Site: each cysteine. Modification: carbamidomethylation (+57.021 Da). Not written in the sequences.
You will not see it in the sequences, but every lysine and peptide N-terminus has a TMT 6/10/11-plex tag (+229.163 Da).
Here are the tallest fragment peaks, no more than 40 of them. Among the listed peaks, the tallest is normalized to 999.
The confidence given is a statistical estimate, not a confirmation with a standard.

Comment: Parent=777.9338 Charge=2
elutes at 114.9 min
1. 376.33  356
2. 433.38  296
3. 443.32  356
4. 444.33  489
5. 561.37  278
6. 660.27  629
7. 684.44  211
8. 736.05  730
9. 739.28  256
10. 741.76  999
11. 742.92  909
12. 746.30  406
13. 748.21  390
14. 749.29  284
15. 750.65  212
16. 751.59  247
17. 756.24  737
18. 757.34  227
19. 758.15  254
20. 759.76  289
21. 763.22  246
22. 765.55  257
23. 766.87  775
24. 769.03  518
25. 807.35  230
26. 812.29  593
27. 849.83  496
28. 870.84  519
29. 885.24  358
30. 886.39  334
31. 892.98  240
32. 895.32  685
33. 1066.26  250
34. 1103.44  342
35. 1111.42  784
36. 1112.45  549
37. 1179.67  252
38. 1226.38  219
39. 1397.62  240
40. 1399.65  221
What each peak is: 376.33 y1, 444.33 b2, 660.27 b4, 748.21 y4, 769.03 prec-H2O^2+, 807.35 b5, 895.32 y5, 1066.26 b7, 1111.42 y7, 1112.45 y7 isotope, 1179.67 b8, 1226.38 y8
Rank 1: VDTDFMQLK
Certainty: 99%
PTMs: only the fixed ones
Elemental formula: C64[13C]8H117N13[15N]2O20S
Theoretical neutral mass: 1553.8529 Da
Precursor mass error: +0.1 ppm
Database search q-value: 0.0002
Source protein: Threonine aspartase 1 (TASP1, Q9H6P5)
Organism: Homo sapiens
Order taken from the database: T3-D4, M6-Q7

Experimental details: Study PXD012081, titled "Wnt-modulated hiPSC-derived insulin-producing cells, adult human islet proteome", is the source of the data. The biological material was derived from Homo sapiens. Conditions of this sample: run type: fraction series; material: hiPSC-derived pancreatic endocrine cells and adult pancreatic islets (mixed in TMT pool); extract: basic pH reversed-phase peptide fraction. Proteins were proteolysed with trypsin. MS instrument: Orbitrap Fusion | fragmentation: CID. Fragments were measured at unit resolution, so match them within 0.5 m/z.